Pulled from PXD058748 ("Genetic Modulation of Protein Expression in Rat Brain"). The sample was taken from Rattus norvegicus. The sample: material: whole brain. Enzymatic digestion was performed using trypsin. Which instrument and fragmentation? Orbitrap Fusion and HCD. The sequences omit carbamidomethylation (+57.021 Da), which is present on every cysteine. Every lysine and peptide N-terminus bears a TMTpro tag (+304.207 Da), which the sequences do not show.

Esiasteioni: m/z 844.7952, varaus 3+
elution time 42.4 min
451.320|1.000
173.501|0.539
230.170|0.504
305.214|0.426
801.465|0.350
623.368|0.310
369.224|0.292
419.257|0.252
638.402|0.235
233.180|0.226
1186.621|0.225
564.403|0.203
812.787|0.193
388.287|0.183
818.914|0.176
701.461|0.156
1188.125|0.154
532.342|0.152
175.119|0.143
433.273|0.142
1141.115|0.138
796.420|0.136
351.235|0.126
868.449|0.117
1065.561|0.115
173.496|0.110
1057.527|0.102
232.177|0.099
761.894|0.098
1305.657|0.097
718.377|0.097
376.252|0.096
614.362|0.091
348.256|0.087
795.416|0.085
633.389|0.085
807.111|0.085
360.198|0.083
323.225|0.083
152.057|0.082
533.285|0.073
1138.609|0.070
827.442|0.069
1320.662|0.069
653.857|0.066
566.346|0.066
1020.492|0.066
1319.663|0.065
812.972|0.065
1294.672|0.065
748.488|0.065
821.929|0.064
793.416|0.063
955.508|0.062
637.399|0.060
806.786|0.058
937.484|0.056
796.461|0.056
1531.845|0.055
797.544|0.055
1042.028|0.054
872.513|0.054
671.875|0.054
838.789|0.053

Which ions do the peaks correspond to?
  451.320 y_1+ +K
  566.346 y_2+ +D
  623.368 y_3+ +G
  795.416 y_5+ +GD
  614.362 y_6++ +K
  671.875 y_7++ +D
  793.416 y_10++ +GGE
  821.929 y_11++ +G
  419.257 b_1+ +N
  532.342 b_2+ +L
  633.389 b_3+ +T
  1305.657 b_11+
  955.508 b_14++ +KGD
  872.513 b_6-H2O+
  838.789 precursor-H2O+++
  305.214 tag ion

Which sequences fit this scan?
NLTGSLGGGEDKGDGDK (secure)

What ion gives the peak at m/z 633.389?
m/z 633.389 is assigned as b_3+, that is, the first 3 residues (NLT), charge 1+.

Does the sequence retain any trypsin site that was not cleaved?
n = 1; after K12.

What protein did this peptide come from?
Complexin 3 (Cplx3, D4ABY0), residues 15 to 31.